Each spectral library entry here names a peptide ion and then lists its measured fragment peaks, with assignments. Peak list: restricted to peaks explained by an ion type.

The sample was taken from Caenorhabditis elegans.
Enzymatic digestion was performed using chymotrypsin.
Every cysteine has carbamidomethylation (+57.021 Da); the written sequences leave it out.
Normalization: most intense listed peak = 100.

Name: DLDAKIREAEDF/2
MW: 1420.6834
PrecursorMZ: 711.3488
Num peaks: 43
159.076 3 internal DA-CO
166.086 24 y1
187.071 2 internal DA
200.140 7 internal AK
201.124 100 a2
227.066 2 internal ED-H2O
229.119 40 b2
245.077 3 internal ED
263.103 5 y2-H2O
281.113 13 y2
315.167 2 internal DAK
326.136 2 b3-H2O
344.146 37 b3
397.173 2 b4-H2O
406.734 2 b7++
415.183 7 b4
471.256 4 b8++
504.263 9 y8++
506.774 2 b9++
571.298 10 b10++
588.292 2 y10-H2O++
597.295 8 y10++
620.302 2 b11-NH3++
638.353 2 b6-H2O
653.838 6 y11++
656.362 4 b6
702.349 2 parent-H2O++
749.313 4 y6-NH3
766.337 30 y6
812.465 5 b7
861.410 3 y7-H2O
879.422 53 y7
941.505 4 b8
984.549 6 a9
1007.516 38 y8
1012.546 7 b9
1060.546 2 y9-H2O
1078.555 48 y9
1113.599 3 a10
1141.587 11 b10
1175.572 8 y10-H2O
1193.581 45 y10
1256.614 28 b11
Confidence in the match: 0.99

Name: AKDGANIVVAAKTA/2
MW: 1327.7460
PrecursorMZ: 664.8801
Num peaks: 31
183.113 12 b2-NH3
191.103 32 y2
200.140 100 b2
271.177 16 internal AAK
297.156 12 b3-H2O
301.187 16 y3-H2O
315.167 27 b3
319.198 28 y3
327.204 17 internal NIV
341.220 12 internal VVAA
358.137 26 internal DGAN
370.246 16 internal VAAK
372.189 17 b4
372.226 19 y4-H2O
390.235 17 y4
443.226 23 b5
461.274 23 y5
557.269 15 b6
560.341 11 y6
629.358 10 y13++
642.360 25 a7
652.339 13 b7-H2O
659.410 10 y7
670.355 34 b7
752.394 10 b8-NH3
769.424 39 b8
868.494 29 b9
939.529 40 b10
1010.566 33 b11
1129.628 26 y12
1239.701 16 b13
Confidence in the match: 0.99